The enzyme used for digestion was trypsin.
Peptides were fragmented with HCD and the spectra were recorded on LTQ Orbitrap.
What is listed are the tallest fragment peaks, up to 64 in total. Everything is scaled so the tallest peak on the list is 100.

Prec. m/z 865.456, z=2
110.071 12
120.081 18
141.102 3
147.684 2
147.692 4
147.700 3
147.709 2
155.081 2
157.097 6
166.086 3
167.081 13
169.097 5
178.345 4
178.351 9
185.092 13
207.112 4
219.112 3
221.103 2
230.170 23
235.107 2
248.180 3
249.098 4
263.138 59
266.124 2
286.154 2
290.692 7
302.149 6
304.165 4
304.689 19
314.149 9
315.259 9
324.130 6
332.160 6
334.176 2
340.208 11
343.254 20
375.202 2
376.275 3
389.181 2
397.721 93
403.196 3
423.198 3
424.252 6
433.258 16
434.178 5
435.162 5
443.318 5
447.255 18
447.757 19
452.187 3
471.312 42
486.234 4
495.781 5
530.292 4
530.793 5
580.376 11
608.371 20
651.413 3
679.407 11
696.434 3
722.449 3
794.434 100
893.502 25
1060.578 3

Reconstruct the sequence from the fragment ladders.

The precursor sits at m/z 865.456 with charge 2+, so the neutral mass is 1728.897 Da.

y-ion ladder, read starting at the C-terminus, from H2O plus a proton (19.018):
y1 166.086: +147.068 = F
y2 263.138: +97.052 = P
y3 334.176: +71.038 = A
Taking the last y ion from MH+ leaves 1395.73 = a gap of unknown composition

b series, N-terminal end first, starting from the mass of a proton (1.007):
b1 343.254: +342.247 = L/I with the terminal +229.16
b2 471.312: +128.058 = Q
b3 608.371: +137.059 = H
b4 679.407: +71.036 = A
b5 794.434: +115.027 = D
b6 893.502: +99.068 = V

Joining the ladders at b 893.502 and y 334.176: 503.23 = a gap of unknown composition

These singly charged ions give only part of the sequence: [TMT6plex]-LQHADV(503.23 Da)APF. Each L may be isoleucine.

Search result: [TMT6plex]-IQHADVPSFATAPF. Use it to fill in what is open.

Gap 503.23 -> PSFAT (503.238)
Whole peptide: calculated 1728.904 Da, measured 1728.897.

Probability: 0.99
Assigned peaks: 110.071 -> imm(H), 120.081 -> imm(F), 141.102 -> AP-CO internal, 157.097 -> PS-CO internal, 166.086 -> y1, 167.081 -> PS-H2O internal, 169.097 -> AP internal, 185.092 -> PS internal, 207.112 -> SF-CO internal, 219.112 -> FA internal, 230.170 -> whole tag, 235.107 -> SF internal, 263.138 -> y2, 266.124 -> QH internal, 314.149 -> PSF-H2O internal, 315.259 -> a1, 324.130 -> HAD internal, 332.160 -> PSF internal, 334.176 -> y3, 343.254 -> b1, 403.196 -> PSFA internal, 423.198 -> HADV internal, 443.318 -> a2, 452.187 -> QHAD internal, 471.312 -> b2, 495.781 -> b7^2, 530.292 -> b8-H2O^2, 580.376 -> a3, 608.371 -> b3, 651.413 -> a4, 679.407 -> b4, 794.434 -> b5, 893.502 -> b6